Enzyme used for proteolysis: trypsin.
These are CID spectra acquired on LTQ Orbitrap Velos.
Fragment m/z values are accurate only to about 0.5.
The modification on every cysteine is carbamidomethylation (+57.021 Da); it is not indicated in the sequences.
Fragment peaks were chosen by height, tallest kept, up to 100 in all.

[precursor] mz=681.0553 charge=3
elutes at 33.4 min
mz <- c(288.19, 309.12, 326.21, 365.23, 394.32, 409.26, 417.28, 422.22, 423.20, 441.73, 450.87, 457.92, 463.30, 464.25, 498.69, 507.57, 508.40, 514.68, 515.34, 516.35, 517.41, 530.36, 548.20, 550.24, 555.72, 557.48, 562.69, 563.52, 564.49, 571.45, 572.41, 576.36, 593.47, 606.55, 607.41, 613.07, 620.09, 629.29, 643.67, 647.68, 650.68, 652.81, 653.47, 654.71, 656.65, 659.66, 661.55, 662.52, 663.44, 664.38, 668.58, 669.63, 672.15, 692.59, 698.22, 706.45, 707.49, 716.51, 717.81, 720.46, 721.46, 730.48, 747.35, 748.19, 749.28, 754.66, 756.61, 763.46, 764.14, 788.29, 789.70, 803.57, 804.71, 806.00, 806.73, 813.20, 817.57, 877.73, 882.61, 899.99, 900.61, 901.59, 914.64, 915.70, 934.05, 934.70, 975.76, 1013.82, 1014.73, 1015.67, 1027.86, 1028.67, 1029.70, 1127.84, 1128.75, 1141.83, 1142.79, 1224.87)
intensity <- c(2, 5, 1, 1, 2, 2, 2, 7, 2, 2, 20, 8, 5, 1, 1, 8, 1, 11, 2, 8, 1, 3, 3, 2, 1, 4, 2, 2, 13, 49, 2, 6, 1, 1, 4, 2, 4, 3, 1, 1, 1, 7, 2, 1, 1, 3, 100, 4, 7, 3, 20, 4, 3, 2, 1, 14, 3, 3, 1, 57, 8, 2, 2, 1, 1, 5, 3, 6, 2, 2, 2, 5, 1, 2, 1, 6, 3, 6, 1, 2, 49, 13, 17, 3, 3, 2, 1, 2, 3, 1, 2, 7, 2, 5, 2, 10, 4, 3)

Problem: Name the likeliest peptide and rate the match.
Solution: {"NHLVE[+14.0157]IPPNLPSSLVELR": "90%"}

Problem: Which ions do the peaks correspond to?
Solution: 417.28 = y3, 450.87 = y8++, 457.92 = b8++, 507.57 = y9++, 514.68 = b9++, 516.35 = y4, 517.41 = y4 isotope, 564.49 = y10++, 571.45 = b10++, 607.41 = b5, 620.09 = b11++, 661.55 = y12++, 663.44 = b12++, 716.51 = y6, 720.46 = b6, 721.46 = b6 isotope, 763.46 = b14++, 803.57 = y7, 804.71 = y7 isotope, 813.20 = b15++, 817.57 = b7, 877.73 = b16++, 900.61 = y8, 901.59 = y8 isotope, 914.64 = b8, 915.70 = b8 isotope, 934.05 = b17++, 1028.67 = b9, 1029.70 = b9 isotope, 1127.84 = y10, 1128.75 = y10 isotope, 1141.83 = b10, 1142.79 = b10 isotope, 1224.87 = y11

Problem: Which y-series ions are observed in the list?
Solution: y3, y4, y6, y7, y8, y9, y10, y11 and y12.

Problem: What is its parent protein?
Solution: Biglycan (BGN, P21810), residues 148 to 165.

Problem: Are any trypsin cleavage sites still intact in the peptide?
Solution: None.